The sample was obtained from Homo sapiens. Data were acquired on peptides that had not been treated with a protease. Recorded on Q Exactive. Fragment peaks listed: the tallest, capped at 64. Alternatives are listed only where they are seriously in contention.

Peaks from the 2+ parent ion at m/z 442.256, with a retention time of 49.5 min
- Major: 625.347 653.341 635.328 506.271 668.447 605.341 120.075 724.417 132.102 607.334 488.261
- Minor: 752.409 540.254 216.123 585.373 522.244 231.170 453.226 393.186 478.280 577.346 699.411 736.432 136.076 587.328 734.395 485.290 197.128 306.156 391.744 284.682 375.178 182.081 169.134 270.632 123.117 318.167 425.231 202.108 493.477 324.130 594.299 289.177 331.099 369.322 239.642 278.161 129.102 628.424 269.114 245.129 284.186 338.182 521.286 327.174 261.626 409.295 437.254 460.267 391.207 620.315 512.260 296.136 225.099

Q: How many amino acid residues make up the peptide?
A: The peptide has 8 residues.

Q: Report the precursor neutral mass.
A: The expression (m/z − 1.00728) × 2 evaluates to 882.497 Da.

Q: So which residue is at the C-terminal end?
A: It is leucine or isoleucine (L/I).

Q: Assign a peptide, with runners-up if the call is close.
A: FPAHSLVL, near certain

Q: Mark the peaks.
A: 132.102 (y1), 231.170 (y2), 736.432 (y7), 245.129 (b2), 453.226 (b4), 540.254 (b5), 270.632 (b5^2+), 653.341 (b6), 327.174 (b6^2+), 752.409 (b7), 522.244 (b5-18), 261.626 (b5-18^2+), 635.328 (b6-18), 318.167 (b6-18^2+), 734.395 (b7-18), 425.231 (a4), 512.260 (a5), 625.347 (a6), 724.417 (a7), 296.136 (internal-AHS), 306.156 (internal-PAH), 338.182 (internal-HSL), 393.186 (internal-PAHS), 437.254 (internal-HSLV), 506.271 (internal-PAHSL), 605.341 (internal-PAHSLV)